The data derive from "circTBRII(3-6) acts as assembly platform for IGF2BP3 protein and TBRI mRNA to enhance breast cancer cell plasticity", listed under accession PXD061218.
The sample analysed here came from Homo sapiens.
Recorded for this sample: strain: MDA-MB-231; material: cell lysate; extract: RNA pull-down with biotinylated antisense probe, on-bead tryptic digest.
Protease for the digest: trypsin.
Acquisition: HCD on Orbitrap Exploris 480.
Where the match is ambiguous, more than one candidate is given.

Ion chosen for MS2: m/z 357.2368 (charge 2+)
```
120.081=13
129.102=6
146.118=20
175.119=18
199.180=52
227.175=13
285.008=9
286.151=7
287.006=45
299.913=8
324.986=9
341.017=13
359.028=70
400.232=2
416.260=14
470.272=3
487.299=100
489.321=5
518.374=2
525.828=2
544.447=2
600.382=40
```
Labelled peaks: [(175.12, "y_1"), (199.18, "a_2"), (227.18, "b_2"), (416.26, "y_4"), (470.27, "y_5-NH3"), (487.30, "y_5"), (600.38, "y_6")]
Candidate: ILAVAAR, 0.80
Measured neutral mass: 712.459 Da